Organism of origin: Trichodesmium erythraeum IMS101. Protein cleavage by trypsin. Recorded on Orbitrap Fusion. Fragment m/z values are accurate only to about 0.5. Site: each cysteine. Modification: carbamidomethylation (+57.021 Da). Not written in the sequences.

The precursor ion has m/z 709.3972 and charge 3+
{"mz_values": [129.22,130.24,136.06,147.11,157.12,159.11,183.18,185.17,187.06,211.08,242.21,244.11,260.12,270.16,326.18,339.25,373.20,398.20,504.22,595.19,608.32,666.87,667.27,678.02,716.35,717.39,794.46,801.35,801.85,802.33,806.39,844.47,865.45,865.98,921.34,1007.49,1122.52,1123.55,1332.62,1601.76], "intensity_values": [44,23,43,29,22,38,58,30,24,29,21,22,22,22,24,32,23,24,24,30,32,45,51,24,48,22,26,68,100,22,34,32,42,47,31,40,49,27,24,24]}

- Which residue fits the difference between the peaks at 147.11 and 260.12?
  The residue mass of leucine or isoleucine (L/I) is 113.08, which matches the gap of 113.01.

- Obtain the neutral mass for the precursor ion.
  2125.170 Da, found by subtracting 1.00728 from the m/z and multiplying the difference by 3.

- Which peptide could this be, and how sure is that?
  VSPIKPGDPIDYKDVELLK (almost certain)

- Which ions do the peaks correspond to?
  147.11 y1+ | 260.12 y2+ | 373.20 y3+ | 716.35 y6+ | 844.47 y7+ | 1007.49 y8+ | 504.22 y8++ | 1122.52 y9+ | 1332.62 y11+ | 667.27 y11++ | 1601.76 y14+ | 801.85 y14++ | 865.45 y15++ | 187.06 b2+ | 794.46 b8+ | 398.20 b8++ | 242.21 y2-H2O+ | 159.11 a2+ | 136.06 imm. Y | 717.39 y6+ isotope | 1123.55 y9+ isotope

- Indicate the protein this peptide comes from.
  Small ribosomal subunit protein bS18 (rpsR, Q10Y89), residues 9 to 27.

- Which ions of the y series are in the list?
  y1, y2, y3, y6, y7, y8, y9, y11, y14 and y15.

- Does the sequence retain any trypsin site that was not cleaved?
  Uncut after K13; total 1.

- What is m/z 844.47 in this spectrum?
  m/z: 844.47 | Ion: y7+ | Description: the last 7 residues (KDVELLK), charge 1+